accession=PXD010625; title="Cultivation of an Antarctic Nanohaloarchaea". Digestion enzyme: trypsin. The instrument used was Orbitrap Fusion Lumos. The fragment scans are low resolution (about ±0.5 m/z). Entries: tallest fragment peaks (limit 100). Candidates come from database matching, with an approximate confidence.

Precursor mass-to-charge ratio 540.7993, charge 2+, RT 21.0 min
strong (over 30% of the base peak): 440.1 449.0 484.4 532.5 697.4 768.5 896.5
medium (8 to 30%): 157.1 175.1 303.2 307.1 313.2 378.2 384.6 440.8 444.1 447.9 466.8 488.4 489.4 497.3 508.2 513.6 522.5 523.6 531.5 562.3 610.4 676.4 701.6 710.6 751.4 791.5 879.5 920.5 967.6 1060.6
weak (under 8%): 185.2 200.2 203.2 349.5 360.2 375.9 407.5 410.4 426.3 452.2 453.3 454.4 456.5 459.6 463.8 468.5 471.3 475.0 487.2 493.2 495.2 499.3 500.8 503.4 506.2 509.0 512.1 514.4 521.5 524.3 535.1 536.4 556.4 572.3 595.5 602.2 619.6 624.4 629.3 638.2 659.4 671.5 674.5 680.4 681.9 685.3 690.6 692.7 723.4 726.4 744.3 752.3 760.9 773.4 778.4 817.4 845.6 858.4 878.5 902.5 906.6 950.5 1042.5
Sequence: IAQASLH(cam)GAR
Est. probability: 55%
Not ruled out: another sequence or form, 45%
Observed mass: 1079.584 Da
Annotated peaks:
- 175.1: y1 +R
- 303.2: y3 +GA
- 497.3: y4 +H(cam)
- 610.4: y5 +L
- 697.4: y6 +S
- 768.5: y7 +A
- 896.5: y8 +Q
- 449.0: y8++
- 967.6: y9 +A
- 484.4: y9++
- 185.2: b2 +IA
- 313.2: b3 +Q
- 471.3: b5 +AS
- 778.4: b7 +LH(cam)
- 906.6: b9 +GA
- 680.4: y6-NH3
- 751.4: y7-NH3
- 879.5: y8-NH3
- 950.5: y9-NH3
- 453.3: b5-H2O
- 817.4: b8-H2O
- 556.4: a6
- 157.1: a2 or y1-H2O
- 752.3: y7-NH3 iso1